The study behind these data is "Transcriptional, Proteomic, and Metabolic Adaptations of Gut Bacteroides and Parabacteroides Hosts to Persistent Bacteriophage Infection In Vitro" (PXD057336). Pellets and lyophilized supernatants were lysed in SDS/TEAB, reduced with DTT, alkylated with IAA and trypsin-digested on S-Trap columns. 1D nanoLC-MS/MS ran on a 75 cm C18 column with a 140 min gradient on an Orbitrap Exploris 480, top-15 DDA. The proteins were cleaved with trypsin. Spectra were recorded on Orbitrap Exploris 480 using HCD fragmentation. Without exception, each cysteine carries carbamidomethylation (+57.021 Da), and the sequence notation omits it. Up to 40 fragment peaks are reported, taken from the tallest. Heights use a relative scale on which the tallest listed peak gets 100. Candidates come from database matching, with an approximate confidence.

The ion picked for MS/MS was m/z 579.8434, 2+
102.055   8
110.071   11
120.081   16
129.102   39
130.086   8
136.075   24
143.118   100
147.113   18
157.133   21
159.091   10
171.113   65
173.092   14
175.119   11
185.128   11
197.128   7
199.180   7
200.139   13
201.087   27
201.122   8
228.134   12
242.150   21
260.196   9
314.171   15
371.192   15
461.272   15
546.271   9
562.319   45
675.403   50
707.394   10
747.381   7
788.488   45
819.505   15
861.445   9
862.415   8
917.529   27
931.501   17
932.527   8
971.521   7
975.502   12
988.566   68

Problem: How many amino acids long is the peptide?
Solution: 11 residues.

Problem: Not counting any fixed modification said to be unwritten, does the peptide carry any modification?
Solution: No reportable modification.

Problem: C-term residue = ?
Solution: Lysine, symbol K.

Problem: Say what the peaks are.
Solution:
147.113  y1
260.196  y2
461.272  y4
562.319  y5
675.403  y6
788.488  y7
917.529  y8
988.566  y9
171.113  b2
242.150  b3
371.192  b4
129.102  y1-H2O
130.086  y1-NH3
143.118  a2
173.092  int(AE-CO)
200.139  int(NL-CO)
201.087  int(AE)
228.134  int(NL)
314.171  int(AEL)
102.055  E immonium

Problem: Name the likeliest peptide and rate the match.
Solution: {"AVAELITSNLK": 0.90}

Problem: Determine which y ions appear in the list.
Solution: y1, y2, y4, y5, y6, y7, y8 and y9.